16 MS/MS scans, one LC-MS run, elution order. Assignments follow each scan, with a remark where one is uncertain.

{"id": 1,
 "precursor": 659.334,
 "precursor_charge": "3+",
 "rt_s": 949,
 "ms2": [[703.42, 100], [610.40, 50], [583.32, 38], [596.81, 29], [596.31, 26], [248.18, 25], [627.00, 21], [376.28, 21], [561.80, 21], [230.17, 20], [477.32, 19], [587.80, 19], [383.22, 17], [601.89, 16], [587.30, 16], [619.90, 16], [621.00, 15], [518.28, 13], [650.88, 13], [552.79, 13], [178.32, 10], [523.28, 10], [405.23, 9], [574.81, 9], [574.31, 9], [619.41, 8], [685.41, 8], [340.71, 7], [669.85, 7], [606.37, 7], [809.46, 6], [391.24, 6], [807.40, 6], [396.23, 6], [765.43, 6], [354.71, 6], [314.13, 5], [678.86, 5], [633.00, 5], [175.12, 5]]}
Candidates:
1. [+229.1629]-RANHTPESC[+45.9877]PETK[+229.1629] as its M+2 isotope, 0.99
Peaks accounted for:
y4	703.42
y1	376.28
b8++	561.80
whole tag	230.17
y2	477.32
b7++	518.28
b8-H2O++	552.79
b5++	405.23
y4-H2O	685.41
y3	606.37
b5	809.46
b5-H2O++	396.23
b4++	354.71
PES internal	314.13

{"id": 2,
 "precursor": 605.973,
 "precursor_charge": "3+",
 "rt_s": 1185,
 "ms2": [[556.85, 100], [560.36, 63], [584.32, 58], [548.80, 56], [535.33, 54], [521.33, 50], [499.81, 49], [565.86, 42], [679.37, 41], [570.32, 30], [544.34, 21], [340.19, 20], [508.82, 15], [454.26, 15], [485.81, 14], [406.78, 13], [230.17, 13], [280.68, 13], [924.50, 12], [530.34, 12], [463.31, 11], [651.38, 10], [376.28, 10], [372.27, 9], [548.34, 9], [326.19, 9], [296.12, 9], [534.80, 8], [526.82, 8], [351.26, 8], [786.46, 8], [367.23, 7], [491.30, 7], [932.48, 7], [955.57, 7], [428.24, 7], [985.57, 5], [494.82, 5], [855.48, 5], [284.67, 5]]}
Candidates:
1. [+229.1629]-HSPQPSS[+79.9663]PEPSK[+229.1629], 0.90
2. [+229.1629]-HSPQPS[+79.9663]SPEPSK[+229.1629], 0.05
Peaks accounted for (first sequence):
y3	560.36
y9-H3PO4++	584.32
b4	679.37
b4++	340.19
b2	454.26
whole tag	230.17
y3++	280.68
y2	463.31
a4	651.38
y1	376.28
y5	786.46
b1	367.23
b7-H3PO4	932.48
y6-H3PO4++	428.24
y6-H3PO4	855.48

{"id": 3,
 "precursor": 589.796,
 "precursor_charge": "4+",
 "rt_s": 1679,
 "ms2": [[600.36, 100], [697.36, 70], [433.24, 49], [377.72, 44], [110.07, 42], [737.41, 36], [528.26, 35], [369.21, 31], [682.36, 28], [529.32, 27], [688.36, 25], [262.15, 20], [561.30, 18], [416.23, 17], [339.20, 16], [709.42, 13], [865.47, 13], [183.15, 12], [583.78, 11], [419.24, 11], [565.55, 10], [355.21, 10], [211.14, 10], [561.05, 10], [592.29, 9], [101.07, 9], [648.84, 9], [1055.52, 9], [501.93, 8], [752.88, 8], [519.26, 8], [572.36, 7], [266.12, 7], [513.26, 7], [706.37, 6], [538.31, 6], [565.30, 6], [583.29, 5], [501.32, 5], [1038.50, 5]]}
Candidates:
1. [+229.1629]-GEIAHQPLQPTGPSS[+79.9663]RESR, 0.35
2. [+229.1629]-GEIAHQPLQPTGPS[+79.9663]SRESR, 0.35
3. [+229.1629]-GEIAHQPLQPT[+79.9663]GPSSRESR, 0.20
Peaks accounted for (first sequence):
b4	600.36
y13-H3PO4++	697.36
b6++	433.24
immonium H	110.07
b5	737.41
y10-H3PO4++	528.26
b5++	369.21
b3	529.32
y2	262.15
b2	416.23
QPL internal	339.20
a5	709.42
b6	865.47
PL-CO internal	183.15
p-H3PO4++++ isotope	565.55
PL internal	211.14
y11-H3PO4++	592.29
immonium Q	101.07
y12-H3PO4++	648.84
y10-H3PO4	1055.52
a4	572.36
HQ internal	266.12
b8++	538.31
p-H3PO4++++	565.30
a3	501.32

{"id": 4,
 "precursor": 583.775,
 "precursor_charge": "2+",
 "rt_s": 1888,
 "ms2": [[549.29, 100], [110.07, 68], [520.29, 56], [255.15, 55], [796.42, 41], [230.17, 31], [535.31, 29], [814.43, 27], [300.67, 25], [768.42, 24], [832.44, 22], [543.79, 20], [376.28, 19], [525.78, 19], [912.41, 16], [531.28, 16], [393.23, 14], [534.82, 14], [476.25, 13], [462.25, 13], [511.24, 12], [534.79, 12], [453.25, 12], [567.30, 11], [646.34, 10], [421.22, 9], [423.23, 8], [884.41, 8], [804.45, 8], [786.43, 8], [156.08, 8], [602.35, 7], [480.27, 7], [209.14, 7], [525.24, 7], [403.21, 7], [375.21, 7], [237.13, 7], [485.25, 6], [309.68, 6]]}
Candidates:
1. [+229.1629]-YSS[+79.9663]PPAHV, 0.95
Peaks accounted for:
b3-H3PO4	549.29
immonium H	110.07
y5	520.29
y2	255.15
whole tag	230.17
b6-H3PO4	814.43
b6	912.41
b1	393.23
b7-H3PO4++	476.25
b2-H2O	462.25
p-H3PO4++	534.79
b4-H3PO4	646.34
y4	423.23
a6	884.41
b2	480.27
b7++	525.24
PPAH internal	403.21
y2-H2O	237.13

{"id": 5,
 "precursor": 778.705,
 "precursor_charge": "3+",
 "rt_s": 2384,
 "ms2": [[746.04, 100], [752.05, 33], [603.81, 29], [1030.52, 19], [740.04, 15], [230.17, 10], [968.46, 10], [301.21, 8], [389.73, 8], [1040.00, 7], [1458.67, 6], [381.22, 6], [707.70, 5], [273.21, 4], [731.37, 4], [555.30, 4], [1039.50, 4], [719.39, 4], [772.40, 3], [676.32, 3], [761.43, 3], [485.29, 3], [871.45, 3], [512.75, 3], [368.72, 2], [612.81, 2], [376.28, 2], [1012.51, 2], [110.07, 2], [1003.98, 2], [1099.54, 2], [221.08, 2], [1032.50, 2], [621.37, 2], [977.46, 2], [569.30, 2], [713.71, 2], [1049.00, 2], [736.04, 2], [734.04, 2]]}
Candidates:
1. [+229.1629]-APSHRPC[+45.9877]LS[+79.9663]PTRPTLGSSD, 0.90
Peaks accounted for:
p-H3PO4+++	746.04
b9-H3PO4++	603.81
y10	1030.52
whole tag	230.17
y18-H3PO4++	968.46
b1	301.21
b5++	389.73
y14-H3PO4	1458.67
b5-NH3++	381.22
a1	273.21
y7	676.32
b5-NH3	761.43
b3	485.29
b7++	512.75
y10-H2O	1012.51
immonium H	110.07
y11-H3PO4	1099.54
y2	221.08
b8++	569.30
b17-NH3++	1049.00

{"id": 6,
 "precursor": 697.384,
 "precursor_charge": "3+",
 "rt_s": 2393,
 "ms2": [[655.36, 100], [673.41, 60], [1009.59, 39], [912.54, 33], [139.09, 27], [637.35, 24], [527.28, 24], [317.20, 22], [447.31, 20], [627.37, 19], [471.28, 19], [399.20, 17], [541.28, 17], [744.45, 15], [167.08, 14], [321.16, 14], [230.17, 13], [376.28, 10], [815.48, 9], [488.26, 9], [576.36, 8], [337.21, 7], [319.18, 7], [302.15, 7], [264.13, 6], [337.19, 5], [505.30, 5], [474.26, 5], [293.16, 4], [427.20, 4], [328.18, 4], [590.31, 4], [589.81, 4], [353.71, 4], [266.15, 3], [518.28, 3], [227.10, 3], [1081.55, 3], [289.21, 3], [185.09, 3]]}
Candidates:
1. [+229.1629]-SPGPSPYS[-18.0106]PPPAAPEAK[+229.1629], 0.85
2. something unlisted, 0.15
Peaks accounted for:
b5	655.36
y4	673.41
y8	1009.59
y7	912.54
S[-18.0106]P-CO internal	139.09
b5-H2O	637.35
b1	317.20
y2	447.31
a5	627.37
b3	471.28
y5	744.45
S[-18.0106]P internal	167.08
whole tag	230.17
y1	376.28
y6	815.48
y3	576.36
y4++	337.21
S[-18.0106]PP internal	264.13
PPAA internal	337.19
y8++	505.30
PYS[-18.0106]P internal	427.20
PPA internal	266.15
PE internal	227.10
b9	1081.55
a1	289.21
PS internal	185.09

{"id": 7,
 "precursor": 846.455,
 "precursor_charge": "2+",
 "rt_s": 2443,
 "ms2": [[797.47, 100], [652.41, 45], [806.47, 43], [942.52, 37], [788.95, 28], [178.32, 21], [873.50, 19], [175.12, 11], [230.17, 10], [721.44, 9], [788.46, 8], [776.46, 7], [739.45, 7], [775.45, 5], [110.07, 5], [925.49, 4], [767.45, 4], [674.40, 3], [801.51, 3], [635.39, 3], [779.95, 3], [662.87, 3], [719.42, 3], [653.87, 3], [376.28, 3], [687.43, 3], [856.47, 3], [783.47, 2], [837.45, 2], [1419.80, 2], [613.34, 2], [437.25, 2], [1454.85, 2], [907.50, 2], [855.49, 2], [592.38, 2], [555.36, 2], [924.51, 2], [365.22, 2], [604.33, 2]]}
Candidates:
1. [+229.1629]-TSLRADS[+79.9663]PPAVIR, 0.99
Peaks accounted for:
p-H3PO4++	797.47
y6	652.41
b7-H3PO4	942.52
b6	873.50
y1	175.12
whole tag	230.17
y7-H3PO4	721.44
y6-NH3	635.39
b11-H3PO4++	653.87
b4	687.43
b6-NH3	856.47
p-H2O++	837.45
b6++	437.25
y9-H3PO4	907.50
b6-H2O	855.49
y5	555.36
PPAV internal	365.22
b10-H3PO4++	604.33

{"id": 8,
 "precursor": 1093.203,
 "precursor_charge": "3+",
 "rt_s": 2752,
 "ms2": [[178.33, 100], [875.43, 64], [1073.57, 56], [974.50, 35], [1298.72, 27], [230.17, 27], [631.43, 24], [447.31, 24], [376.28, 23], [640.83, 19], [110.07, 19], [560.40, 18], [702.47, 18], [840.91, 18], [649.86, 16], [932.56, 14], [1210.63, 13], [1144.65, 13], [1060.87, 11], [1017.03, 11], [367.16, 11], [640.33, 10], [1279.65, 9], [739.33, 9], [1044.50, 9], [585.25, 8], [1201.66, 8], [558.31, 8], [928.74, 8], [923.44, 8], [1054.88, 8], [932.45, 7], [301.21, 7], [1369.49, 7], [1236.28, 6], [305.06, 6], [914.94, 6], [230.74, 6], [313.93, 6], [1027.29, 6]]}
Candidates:
1. [+229.1629]-AEQTTDVVHS[+79.9663]PSTDTTPGPDTEAALAK[+229.1629], 0.95
Peaks accounted for:
b6	875.43
b8	1073.57
b7	974.50
y11	1298.72
whole tag	230.17
y4	631.43
y2	447.31
y1	376.28
immonium H	110.07
y3	560.40
y5	702.47
y11++	649.86
y7	932.56
b9	1210.63
y9	1144.65
PGPD internal	367.16
b10-H3PO4++	640.33
b10-H3PO4	1279.65
PDTEAA internal	585.25
y10	1201.66
b3	558.31
b1	301.21
HS[+79.9663] internal	305.06

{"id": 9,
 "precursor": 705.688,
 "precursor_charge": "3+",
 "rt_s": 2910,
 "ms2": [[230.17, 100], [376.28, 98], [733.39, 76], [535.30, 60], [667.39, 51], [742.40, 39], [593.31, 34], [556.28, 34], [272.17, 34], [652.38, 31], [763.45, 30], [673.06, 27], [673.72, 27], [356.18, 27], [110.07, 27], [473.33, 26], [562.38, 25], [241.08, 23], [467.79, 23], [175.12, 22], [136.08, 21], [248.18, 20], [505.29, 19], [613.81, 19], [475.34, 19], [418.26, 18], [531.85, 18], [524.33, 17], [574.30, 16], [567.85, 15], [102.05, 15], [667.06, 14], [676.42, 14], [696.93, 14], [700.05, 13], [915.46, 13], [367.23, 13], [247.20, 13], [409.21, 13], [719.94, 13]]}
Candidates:
1. [+229.1629]-HFGYT[+79.9663]SYSVSNSVK[+229.1629] as its M+1 isotope, 0.45
2. [+229.1629]-HFGY[+79.9663]TSYSVSNSVK[+229.1629] as its M+1 isotope, 0.20
3. [+229.1629]-HFGYTSY[+79.9663]SVSNSVK[+229.1629] as its M+1 isotope, 0.10
4. [+229.1629]-HFGYTS[+79.9663]YSVSNSVK[+229.1629] as its M+1 isotope, 0.05
5. something unlisted, 0.20
Peaks accounted for (first sequence):
whole tag	230.17
y1	376.28
y5	763.45
immonium H	110.07
y3	562.38
immonium Y	136.08
y2	475.34
y4	676.42
b1	367.23
b5-H3PO4++	409.21

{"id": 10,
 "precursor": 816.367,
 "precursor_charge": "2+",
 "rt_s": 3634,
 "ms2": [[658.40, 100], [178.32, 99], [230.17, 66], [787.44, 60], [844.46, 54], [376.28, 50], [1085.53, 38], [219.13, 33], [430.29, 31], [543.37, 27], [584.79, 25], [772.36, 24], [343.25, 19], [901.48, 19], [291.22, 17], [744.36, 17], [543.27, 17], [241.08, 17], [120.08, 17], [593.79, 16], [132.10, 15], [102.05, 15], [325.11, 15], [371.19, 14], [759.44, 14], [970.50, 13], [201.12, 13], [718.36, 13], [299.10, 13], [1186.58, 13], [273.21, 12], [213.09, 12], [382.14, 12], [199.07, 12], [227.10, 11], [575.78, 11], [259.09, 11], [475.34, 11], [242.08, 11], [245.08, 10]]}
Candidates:
1. [+229.1629]-LSLDEGGS[+79.9663]DTESL, 0.98
Peaks accounted for:
b4	658.40
whole tag	230.17
b5	787.44
b6	844.46
b9-H3PO4	1085.53
y2	219.13
b2	430.29
b3	543.37
b1	343.25
b7	901.48
y1	132.10
immonium E	102.05
a5	759.44
b8-H3PO4	970.50
y2-H2O	201.12
b10-H3PO4	1186.58
DE internal	245.08

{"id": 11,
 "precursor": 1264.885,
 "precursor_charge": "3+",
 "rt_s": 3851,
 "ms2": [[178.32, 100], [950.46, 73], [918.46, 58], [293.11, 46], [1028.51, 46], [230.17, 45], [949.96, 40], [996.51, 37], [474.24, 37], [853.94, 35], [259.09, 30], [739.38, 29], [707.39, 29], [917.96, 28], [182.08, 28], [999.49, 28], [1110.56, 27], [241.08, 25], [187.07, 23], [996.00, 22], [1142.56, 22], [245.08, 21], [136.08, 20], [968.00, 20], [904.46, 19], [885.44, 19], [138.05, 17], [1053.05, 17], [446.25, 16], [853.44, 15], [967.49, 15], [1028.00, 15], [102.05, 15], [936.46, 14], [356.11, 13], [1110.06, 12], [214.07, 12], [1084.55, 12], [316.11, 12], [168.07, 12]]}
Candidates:
1. [+229.1629]-EDM[+15.9949]AALEK[+229.1629]DYEEVGVDS[+79.9663]VEGEGEEEGEEY as its M+2 isotope, 0.70
2. [+229.1629]-EDM[+15.9949]AALEK[+229.1629]DYEEVGVDSVEGEGEEEGEEY[+79.9663] as its M+2 isotope, 0.15
Peaks accounted for (first sequence):
b12++ isotope	950.46
y2-H2O	293.11
b14++ isotope	1028.51
whole tag	230.17
b12++	949.96
b2	474.24
b9++	739.38
y1	182.08
b13++	999.49
immonium Y	136.08
b11++	885.44
a2	446.25
b14++	1028.00
immonium E	102.05
EGE internal	316.11

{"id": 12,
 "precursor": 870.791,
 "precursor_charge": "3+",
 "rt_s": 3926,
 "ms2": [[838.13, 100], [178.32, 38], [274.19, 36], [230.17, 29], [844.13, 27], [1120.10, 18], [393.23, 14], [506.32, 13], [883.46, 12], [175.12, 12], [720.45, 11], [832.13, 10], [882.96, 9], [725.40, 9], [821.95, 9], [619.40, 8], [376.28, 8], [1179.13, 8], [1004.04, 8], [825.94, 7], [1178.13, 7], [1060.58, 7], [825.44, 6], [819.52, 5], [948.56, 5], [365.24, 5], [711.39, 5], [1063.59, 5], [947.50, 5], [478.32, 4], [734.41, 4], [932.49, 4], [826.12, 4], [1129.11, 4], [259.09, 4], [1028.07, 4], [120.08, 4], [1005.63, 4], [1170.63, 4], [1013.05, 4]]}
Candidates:
1. [+229.1629]-YILTVENS[+79.9663]SGSK[+229.1629]SAFVN[+0.9840]VR, 0.55
2. [+229.1629]-YILTVEN[+0.9840]S[+79.9663]SGSK[+229.1629]SAFVNVR, 0.35
Peaks accounted for (first sequence):
p-H3PO4+++	838.13
y2	274.19
whole tag	230.17
b17-H3PO4++	1120.10
b1	393.23
b2	506.32
y1	175.12
b4	720.45
b3	619.40
y17-H3PO4++	1004.04
y18-H3PO4++	1060.58
b5	819.52
b6	948.56
a1	365.24
y16-H3PO4++	947.50
a2	478.32
immonium F	120.08
b15-H3PO4++	1013.05

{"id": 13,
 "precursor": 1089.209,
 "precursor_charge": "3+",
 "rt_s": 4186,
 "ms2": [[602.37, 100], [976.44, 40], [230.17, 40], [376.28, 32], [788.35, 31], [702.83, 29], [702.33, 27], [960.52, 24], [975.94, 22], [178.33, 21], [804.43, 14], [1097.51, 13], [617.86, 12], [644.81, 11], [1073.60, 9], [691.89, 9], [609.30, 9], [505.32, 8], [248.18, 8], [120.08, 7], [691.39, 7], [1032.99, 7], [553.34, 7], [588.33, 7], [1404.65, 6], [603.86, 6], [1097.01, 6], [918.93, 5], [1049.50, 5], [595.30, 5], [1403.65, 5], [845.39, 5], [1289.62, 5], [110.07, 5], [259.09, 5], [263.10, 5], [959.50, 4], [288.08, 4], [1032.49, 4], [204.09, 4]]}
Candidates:
1. [+229.1629]-SRDEIEEEAN[+0.9840]GDIFDIEIGVSDPEK[+229.1629], 0.99
Peaks accounted for:
y3	602.37
b15++ isotope	976.44
whole tag	230.17
y1	376.28
b12++	788.35
b10++ isotope	702.83
b10++	702.33
y7	960.52
b15++	975.94
y5	804.43
b17++ isotope	1097.51
b9++	644.81
y8	1073.60
b8++	609.30
y2	505.32
immonium F	120.08
b16++ isotope	1032.99
b3	588.33
b10 isotope	1404.65
b17++	1097.01
b10	1403.65
EE internal	259.09
FD internal	263.10
b6	959.50
N[+0.9840]GD internal	288.08
b16++	1032.49

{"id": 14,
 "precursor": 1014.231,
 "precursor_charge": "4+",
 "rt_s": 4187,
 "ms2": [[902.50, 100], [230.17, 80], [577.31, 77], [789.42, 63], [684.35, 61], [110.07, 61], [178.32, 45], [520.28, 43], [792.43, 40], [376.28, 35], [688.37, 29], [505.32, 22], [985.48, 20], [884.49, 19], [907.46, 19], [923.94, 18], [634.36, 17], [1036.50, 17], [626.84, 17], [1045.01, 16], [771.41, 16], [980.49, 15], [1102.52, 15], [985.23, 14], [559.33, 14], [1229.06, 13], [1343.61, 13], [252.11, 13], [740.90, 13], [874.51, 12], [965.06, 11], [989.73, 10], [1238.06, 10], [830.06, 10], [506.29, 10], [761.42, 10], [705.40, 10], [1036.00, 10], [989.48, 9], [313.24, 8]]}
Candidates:
1. [+229.1629]-SLEETLHNVDLSS[+79.9663]DDELPRDEEALEDSAEEK[+229.1629] as its M+1 isotope, 0.60
2. [+229.1629]-SLEETLHNVDLS[+79.9663]SDDELPRDEEALEDSAEEK[+229.1629] as its M+1 isotope, 0.40
Peaks accounted for (first sequence):
b6	902.50
whole tag	230.17
b8++	577.31
b5	789.42
b10++	684.35
immonium H	110.07
b7++	520.28
y5	792.43
y1	376.28
b4	688.37
y2	505.32
b6-H2O	884.49
y6	907.46
y14++	923.94
y3	634.36
y7	1036.50
b9++	626.84
y16++	1045.01
b5-H2O	771.41
y15++	980.49
y17++	1102.52
b3	559.33
HN internal	252.11
b11++	740.90
a6	874.51
p-H3PO4++++ isotope	989.73
y20-H3PO4++	1238.06
a5	761.42
y4	705.40
y16-H2O++	1036.00
p-H3PO4++++	989.48

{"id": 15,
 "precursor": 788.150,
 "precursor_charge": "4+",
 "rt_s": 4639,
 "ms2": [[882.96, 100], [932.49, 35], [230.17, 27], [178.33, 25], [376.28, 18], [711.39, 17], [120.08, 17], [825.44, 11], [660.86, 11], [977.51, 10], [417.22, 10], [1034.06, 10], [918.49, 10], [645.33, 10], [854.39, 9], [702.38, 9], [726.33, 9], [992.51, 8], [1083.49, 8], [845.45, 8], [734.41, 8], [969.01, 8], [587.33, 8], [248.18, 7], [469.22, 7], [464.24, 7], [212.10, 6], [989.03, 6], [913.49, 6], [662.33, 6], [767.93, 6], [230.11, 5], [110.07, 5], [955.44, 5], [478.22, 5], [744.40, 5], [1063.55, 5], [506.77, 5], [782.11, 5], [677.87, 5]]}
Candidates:
1. [+229.1629]-SM[+15.9949]FDQTQIQEFK[+229.1629]EAFTVIDQNR, 0.99
Peaks accounted for:
whole tag	230.17
immonium F	120.08
y14++	977.51
y3	417.22
y15++	1034.06
y5	645.33
b5	854.39
b4	726.33
y8	992.51
b7	1083.49
y7	845.45
y14-NH3++	969.01
b2	464.24
y13++	913.49
b4-CH4SO	662.33
b6	955.44
y6	744.40
y9	1063.55

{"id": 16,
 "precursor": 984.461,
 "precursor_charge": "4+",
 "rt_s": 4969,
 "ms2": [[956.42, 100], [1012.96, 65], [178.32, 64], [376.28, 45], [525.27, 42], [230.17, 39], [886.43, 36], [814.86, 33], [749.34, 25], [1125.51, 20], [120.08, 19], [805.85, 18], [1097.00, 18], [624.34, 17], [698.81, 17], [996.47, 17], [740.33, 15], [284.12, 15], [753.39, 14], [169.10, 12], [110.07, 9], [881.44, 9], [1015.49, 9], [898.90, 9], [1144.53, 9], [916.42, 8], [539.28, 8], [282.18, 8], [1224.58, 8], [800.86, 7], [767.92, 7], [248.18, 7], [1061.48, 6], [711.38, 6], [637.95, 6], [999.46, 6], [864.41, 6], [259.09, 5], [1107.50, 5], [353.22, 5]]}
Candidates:
1. [+229.1629]-AHC[+45.9877]LSEVEHDTMPADLPAIAADFVEDQEVC[+45.9877]K[+229.1629] as its M+1 isotope, 0.99
Peaks accounted for:
b15++	956.42
b16++	1012.96
y1	376.28
y2	525.27
whole tag	230.17
b12++	814.86
b11++	749.34
y7	1125.51
immonium F	120.08
b12-H2O++	805.85
b18++	1097.00
y3	624.34
b10++	698.81
y6	996.47
b11-H2O++	740.33
PAD internal	284.12
y4	753.39
PA internal	169.10
immonium H	110.07
y5	881.44
b7	1015.49
b14++	898.90
b8	1144.53
b6	916.42
PAIAAD internal	539.28
LPA internal	282.18
y8	1224.58
b17++	1061.48
b15+++	637.95
y5-NH3	864.41
y7-H2O	1107.50
PAIA internal	353.22

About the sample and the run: The sample was prepared from Mus musculus. Recorded for this sample: strain: C57BL/6J; material: quadriceps muscle; extract: TiO2 phosphopeptide enrichment (acetyl-lysine flow-through); sex: male; mixed groups: young, aged, aged + Corylin, pooled reference. The digesting enzyme was trypsin. These spectra were measured on Orbitrap Fusion Lumos.